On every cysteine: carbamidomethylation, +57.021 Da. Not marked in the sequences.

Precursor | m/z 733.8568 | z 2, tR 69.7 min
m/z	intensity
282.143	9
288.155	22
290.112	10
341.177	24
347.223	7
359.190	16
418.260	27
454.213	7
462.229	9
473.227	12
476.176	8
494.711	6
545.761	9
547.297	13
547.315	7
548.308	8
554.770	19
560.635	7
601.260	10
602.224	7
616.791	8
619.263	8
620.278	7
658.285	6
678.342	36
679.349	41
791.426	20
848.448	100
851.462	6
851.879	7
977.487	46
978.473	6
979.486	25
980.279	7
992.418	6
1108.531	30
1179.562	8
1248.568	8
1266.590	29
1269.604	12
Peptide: SISAMEGIMEALSK [99%]
Explained intensity: 68% | Cleavages seen: 10 of 13 | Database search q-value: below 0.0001 | Stretches of unproven order: S1-I2, L12-K14
Labelled peaks: y3 at 347.223; y4 at 418.260; y5 at 547.315; y6 at 678.342; y7 at 791.426; y8 at 848.448; y9 at 977.487; y10 at 1108.531; y10++ at 554.770; y11 at 1179.562; y12 at 1266.590; b3 at 288.155; b4 at 359.190; b6 at 619.263; y10-H2O++ at 545.761; y12-H2O at 1248.568; b4-H2O at 341.177; b6-H2O at 601.260; b7-H2O at 658.285; internal SAM at 290.112

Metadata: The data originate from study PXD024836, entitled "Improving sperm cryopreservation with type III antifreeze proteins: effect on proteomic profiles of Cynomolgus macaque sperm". Cleaved with trypsin. The peptides were measured on timsTOF Pro.